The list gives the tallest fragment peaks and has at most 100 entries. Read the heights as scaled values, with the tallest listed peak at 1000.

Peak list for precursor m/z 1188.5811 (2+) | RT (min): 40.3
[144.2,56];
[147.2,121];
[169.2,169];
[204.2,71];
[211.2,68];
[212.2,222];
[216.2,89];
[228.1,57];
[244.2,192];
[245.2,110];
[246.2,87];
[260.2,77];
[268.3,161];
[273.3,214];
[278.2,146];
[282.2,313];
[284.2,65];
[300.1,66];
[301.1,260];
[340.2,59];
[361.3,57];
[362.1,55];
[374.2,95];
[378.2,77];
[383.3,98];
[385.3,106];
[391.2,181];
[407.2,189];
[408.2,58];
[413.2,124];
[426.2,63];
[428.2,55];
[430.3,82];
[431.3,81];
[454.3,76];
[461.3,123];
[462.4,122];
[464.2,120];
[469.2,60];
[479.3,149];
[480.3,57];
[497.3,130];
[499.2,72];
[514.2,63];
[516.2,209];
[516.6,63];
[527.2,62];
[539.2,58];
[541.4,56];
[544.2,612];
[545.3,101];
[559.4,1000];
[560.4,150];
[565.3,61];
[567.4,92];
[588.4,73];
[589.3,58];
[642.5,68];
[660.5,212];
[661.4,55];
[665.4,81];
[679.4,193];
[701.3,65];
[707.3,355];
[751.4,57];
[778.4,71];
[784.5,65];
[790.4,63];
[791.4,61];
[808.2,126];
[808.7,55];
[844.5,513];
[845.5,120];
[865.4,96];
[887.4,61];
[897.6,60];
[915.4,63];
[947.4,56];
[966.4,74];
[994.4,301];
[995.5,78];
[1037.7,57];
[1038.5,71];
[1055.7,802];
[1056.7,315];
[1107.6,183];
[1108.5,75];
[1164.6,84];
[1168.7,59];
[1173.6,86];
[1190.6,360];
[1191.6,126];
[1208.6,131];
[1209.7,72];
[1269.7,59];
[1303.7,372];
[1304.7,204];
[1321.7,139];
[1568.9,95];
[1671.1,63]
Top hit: NEYHYTGELTIPNPSTPALMK
Reliability: almost certain
Modified residues: none
Elemental formula: C106H162N26O34S
Theoretical neutral mass: 2375.1467 Da
Source protein: Apolipoprotein D (LOC409278, A0A7M7R3H9)
Residues: 88-108
Neutral mass: 2375.148 Da
Fragment ions: y1 (147.2) | a2 (216.2) | b2 (244.2) | y2-H2O (260.2) | y2 (278.2) | y3-NH3 (374.2) | y3 (391.2) | b3 (407.2) | b3 13C (408.2) | y4 (462.4) | b4-NH3 (527.2) | y5-H2O (541.4) | b4 (544.2) | b4 13C (545.3) | y5 (559.4) | y5 13C (560.4) | y6-H2O (642.5) | y6 (660.5) | y6 13C (661.4) | a5 (679.4) | b5 (707.3) | b6-H2O (790.4) | b6 (808.2) | y8 (844.5) | y8 13C (845.5) | b7 (865.4) | a8 (966.4) | b8 (994.4) | b8 13C (995.5) | y10-H2O (1037.7) | y10-NH3 (1038.5) | y10 (1055.7) | y10 13C (1056.7) | b9 (1107.6) | b9 13C (1108.5) | y11 (1168.7) | b10-H2O (1190.6) | b10 (1208.6) | b10 13C (1209.7) | y12 (1269.7) | b11-H2O (1303.7) | b11-H2O 13C (1304.7) | b11 (1321.7) | y15 (1568.9)

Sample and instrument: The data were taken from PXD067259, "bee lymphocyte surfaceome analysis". Sample: Apis mellifera. The sample: material: hemocytes; extract: cell-surface tryptic shaving peptides. Protein cleavage by trypsin. Instrument: Orbitrap Exploris 240 (fragmentation by HCD). MS2 resolution: low (0.5 m/z tolerance).